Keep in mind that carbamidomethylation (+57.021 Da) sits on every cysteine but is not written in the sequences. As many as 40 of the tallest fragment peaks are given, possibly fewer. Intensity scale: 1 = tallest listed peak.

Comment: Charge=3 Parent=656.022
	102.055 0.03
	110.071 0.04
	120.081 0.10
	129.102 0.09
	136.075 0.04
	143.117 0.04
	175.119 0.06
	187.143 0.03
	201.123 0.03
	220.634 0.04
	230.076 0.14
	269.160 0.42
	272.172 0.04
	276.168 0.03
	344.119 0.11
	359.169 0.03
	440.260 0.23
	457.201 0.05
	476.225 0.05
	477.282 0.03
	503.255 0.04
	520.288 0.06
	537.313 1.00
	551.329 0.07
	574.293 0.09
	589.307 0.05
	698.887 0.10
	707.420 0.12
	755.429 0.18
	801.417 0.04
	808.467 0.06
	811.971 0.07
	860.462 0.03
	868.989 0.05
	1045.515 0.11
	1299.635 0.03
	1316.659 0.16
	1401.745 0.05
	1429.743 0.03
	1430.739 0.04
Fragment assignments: y(5) 537.313, y(5)(2+) 269.160, y(4) 440.260, y(14)(2+) 755.429, b(12) 1316.659, b(2) 230.076, y(7) 707.420, b(3) 344.119, immonium F 120.081, y(13)(2+) 698.887, y(15)(2+) 811.971, y(5)-NH3 520.288, y(8) 808.467, y(1) 175.119, internal GRFD 476.225, b(4) 457.201, a(13) 1401.745, y(16)(2+) 868.989, y(4)(2+) 220.634, y(2) 272.172, b(13) 13C 1430.739, b(12)-NH3 1299.635, b(13) 1429.743
Likeliest peptide: DNNLLGRFDLTGIPPAPR (prob. 99%)
Elemental formula: C87H140N26O26
Calculated monoisotopic mass: 1965.0432 Da
Bond coverage: 11 of 17
Organism: Homo sapiens
Precursor neutral mass: 1965.044 Da

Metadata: The analysed material came from Homo sapiens. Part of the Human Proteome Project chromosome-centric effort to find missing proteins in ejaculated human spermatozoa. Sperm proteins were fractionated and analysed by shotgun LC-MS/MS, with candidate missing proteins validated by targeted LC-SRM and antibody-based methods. The sample: material: ejaculated spermatozoa. The peptides result from digestion with trypsin. Acquired with HCD fragmentation.